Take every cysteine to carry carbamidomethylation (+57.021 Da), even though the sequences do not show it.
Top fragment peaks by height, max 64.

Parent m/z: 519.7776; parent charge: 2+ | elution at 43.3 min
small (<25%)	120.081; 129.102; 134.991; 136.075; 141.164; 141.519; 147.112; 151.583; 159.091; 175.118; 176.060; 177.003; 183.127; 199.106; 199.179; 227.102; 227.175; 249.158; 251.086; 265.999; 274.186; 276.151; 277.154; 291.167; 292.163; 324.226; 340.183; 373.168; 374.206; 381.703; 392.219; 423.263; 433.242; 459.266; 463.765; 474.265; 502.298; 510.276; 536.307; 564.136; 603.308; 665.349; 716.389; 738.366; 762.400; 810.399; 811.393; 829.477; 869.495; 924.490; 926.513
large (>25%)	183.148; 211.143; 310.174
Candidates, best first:
  LYPELFEK (probable, 95%)
Observed mass: 1037.541 Da
Annotation:
* 120.081 = F immonium
* 129.102 = y1-H2O+
* 136.075 = Y immonium
* 147.112 = y1+
* 249.158 = a2+
* 276.151 = y2+
* 277.154 = b2+
* 374.206 = b3+
* 381.703 = y6++
* 536.307 = y4+
* 665.349 = y5+
* 762.400 = y6+

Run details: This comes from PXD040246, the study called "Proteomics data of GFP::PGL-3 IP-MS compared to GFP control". Material from Caenorhabditis elegans was analysed. Sample details: material: embryos; treatment: heat stress (26 °C); extract: GFP-Trap immunoprecipitation. The peptides come from proteins digested with trypsin. The measurements used Orbitrap Exploris 480 as the mass spectrometer and HCD for fragmentation.